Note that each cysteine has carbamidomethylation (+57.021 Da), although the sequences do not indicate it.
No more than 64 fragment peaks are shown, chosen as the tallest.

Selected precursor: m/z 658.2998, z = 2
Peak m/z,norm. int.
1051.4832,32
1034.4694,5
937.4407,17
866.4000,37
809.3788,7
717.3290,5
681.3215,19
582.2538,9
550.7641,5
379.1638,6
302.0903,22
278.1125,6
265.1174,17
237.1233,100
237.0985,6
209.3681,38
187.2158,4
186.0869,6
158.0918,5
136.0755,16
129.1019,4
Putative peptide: TYNAGQVCTSSK
Certainty: almost certain
Other possibilities: nothing close
Mods: only the fixed ones | Formula: C53H86N16O21S | Mass error: -1.8 ppm | Explained intensity: 77% | Backbone bonds with an ion: 6 of 11 | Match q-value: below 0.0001 | Protein: Succinate-semialdehyde dehydrogenase (BSQ49_00475, A0A3S6QRG7) | Residues: 255-266 | Taxon: Liquorilactobacillus hordei
Peak labels: 129.1019 [y1-H2O], 136.0755 [Imm-Y], 158.0918 [int. NA-CO], 186.0869 [int. NA], 237.1233 [a2], 265.1174 [b2], 278.1125 [int. YN], 379.1638 [b3], 582.2538 [y5], 681.3215 [y6], 809.3788 [y7], 866.4000 [y8], 937.4407 [y9], 1051.4832 [y10]

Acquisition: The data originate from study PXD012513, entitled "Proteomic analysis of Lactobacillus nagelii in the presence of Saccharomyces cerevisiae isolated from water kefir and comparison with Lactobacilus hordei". Recorded for this sample: organism: Liquorilactobacillus hordei; strain: TMW 1.1822; material: whole culture cells; treatment: none (single culture); time: 10 hour; medium: water kefir medium. Protease for the digest: trypsin. MS instrument: Q Exactive HF | fragmentation: HCD.